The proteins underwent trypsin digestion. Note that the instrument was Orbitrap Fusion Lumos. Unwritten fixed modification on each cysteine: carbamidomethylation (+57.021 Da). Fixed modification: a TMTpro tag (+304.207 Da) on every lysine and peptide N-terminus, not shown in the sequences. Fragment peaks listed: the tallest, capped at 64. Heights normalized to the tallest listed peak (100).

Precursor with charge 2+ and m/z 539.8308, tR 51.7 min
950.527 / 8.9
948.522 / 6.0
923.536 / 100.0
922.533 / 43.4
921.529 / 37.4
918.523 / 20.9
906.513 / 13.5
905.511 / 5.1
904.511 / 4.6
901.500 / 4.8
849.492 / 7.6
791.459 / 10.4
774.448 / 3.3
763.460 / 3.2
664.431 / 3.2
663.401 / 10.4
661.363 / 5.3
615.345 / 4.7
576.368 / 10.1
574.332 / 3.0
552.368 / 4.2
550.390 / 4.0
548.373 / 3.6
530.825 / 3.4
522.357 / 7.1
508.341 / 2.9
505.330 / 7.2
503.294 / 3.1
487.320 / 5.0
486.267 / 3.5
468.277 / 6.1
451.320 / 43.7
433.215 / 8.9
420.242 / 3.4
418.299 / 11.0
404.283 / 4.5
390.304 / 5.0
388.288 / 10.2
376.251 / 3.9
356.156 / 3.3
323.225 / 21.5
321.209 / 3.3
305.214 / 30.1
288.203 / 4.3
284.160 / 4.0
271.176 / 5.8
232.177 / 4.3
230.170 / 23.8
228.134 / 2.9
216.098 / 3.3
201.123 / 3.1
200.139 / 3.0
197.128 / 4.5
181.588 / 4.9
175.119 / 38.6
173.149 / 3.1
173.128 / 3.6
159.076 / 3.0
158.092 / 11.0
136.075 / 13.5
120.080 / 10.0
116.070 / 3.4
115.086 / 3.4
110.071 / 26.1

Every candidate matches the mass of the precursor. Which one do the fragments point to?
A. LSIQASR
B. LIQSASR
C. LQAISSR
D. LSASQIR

D fits best. Matching b and y ions: 5 for A, 3 for B, 3 for C and 10 for D.

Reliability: 99%
Peaks accounted for: y1 175.119 | cleaved tag 305.214 | b1 418.299 | y1-NH3 158.092 | b4 663.401 | b5 791.459 | b3 576.368 | b2 505.330 | y2-NH3 271.176 | y6 661.363 | a1 390.304 | b2-H2O 487.320 | y2 288.203 | a3 548.373 | y4-NH3 486.267 | p-H2O(2+) 530.825 | a5 763.460 | y4 503.294 | y5 574.332